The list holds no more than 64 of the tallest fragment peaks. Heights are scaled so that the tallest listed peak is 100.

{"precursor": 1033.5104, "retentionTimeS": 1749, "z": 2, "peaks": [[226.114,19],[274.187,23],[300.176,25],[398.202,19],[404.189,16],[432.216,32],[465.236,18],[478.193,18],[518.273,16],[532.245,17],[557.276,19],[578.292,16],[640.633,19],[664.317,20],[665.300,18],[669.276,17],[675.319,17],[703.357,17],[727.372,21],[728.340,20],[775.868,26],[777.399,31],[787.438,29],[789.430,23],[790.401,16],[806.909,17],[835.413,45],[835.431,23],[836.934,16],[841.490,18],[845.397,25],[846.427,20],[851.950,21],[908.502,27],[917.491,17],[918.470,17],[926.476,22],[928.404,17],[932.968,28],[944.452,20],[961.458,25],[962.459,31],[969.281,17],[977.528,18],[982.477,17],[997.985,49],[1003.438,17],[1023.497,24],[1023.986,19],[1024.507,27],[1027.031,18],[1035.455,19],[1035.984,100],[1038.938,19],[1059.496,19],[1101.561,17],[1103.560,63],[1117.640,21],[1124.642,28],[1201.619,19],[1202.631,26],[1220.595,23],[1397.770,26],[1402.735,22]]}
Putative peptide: SNPVHEIQSLDEVTNLDR
Est. probability: 0.90
PTMs: none
Precursor mass error: -0.7 ppm
Bonds covered: 7 of 17
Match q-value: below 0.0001
Protein: Endoplasmic reticulum resident protein 44 (Erp44, Q9D1Q6)
Position in protein: 141-158
Taxon: Mus musculus
Measured neutral mass: 2065.006 Da
Residues whose order the peaks leave open: S1-N2, P3-V4, H5-E6, Q8-L10, V13-R18
Fragment annotation:
b4+	398.20
b6+	664.32
b12++	675.32
b7+	777.40
y7+	846.43
y16++	932.97
y8+	961.46
p-H2O++	1024.51
b11+	1220.60
y12+	1402.74

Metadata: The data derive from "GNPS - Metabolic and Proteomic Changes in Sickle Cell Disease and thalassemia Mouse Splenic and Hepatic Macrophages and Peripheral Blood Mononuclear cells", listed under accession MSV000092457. Source species: Mus musculus. The sample: material: spleen macrophages; health: beta-thalassemia; genotype: Hbbth3/+ (heterozygous beta1/beta2 globin deletion). Peptides were generated by digestion with trypsin. Acquired on timsTOF Pro 2.